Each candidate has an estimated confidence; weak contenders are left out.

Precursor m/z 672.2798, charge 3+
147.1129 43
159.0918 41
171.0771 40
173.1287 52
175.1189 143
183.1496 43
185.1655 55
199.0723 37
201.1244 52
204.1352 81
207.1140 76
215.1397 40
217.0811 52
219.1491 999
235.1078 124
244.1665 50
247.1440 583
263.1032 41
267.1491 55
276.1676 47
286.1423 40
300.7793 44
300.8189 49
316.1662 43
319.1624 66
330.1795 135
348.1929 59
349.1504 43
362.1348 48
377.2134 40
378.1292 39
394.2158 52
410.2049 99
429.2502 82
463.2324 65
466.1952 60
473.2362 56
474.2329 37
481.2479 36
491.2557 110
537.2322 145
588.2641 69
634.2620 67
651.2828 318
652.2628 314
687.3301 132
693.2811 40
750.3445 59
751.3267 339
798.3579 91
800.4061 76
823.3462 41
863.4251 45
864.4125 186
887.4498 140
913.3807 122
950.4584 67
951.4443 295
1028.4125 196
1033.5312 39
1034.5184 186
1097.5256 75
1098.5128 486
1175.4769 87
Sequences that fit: {"ESYGQQFFDDFC(+57.02)NTTR": 0.99}
Modified residues: carbamidomethylation on C12
Formula: C87H119N23O31S
Calculated monoisotopic mass: 2013.8163 Da
Precursor mass error: +0.6 ppm
Explained intensity: 19%
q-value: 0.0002
Neutral mass: 2013.818 Da
Order taken from the database: E1-S2, Y3-Q6
Ions assigned:
147.1129 43 ?
159.0918 41 ?
171.0771 40 ?
173.1287 52 ?
175.1189 143 y1
183.1496 43 ?
185.1655 55 ?
199.0723 37 b2-H2O
201.1244 52 ?
204.1352 81 ?
207.1140 76 ?
215.1397 40 ?
217.0811 52 b2
219.1491 999 ?
235.1078 124 ?
244.1665 50 ?
247.1440 583 ?
263.1032 41 ?
267.1491 55 ?
276.1676 47 y2
286.1423 40 ?
300.7793 44 ?
300.8189 49 ?
316.1662 43 ?
319.1624 66 ?
330.1795 135 ?
348.1929 59 ?
349.1504 43 ?
362.1348 48 b3-H2O
377.2134 40 y3
378.1292 39 ?
394.2158 52 ?
410.2049 99 ?
429.2502 82 ?
463.2324 65 ?
466.1952 60 ?
473.2362 56 ?
474.2329 37 y4-NH3
481.2479 36 ?
491.2557 110 y4
537.2322 145 ?
588.2641 69 ?
634.2620 67 y5-NH3
651.2828 318 y5
652.2628 314 ?
687.3301 132 ?
693.2811 40 b6
750.3445 59 ?
751.3267 339 ?
798.3579 91 y6
800.4061 76 ?
823.3462 41 ?
863.4251 45 ?
864.4125 186 ?
887.4498 140 ?
913.3807 122 y7
950.4584 67 ?
951.4443 295 ?
1028.4125 196 y8
1033.5312 39 ?
1034.5184 186 ?
1097.5256 75 ?
1098.5128 486 ?
1175.4769 87 y9

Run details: Biological source: Rattus norvegicus. Sample conditions: strain: Sprague-Dawley; material: liver; treatment: none (standard diet alone); dose: 0 mg/kg body weight; medium: standard diet; time: 12 weeks. Digested with trypsin. Acquired on Q Exactive with HCD.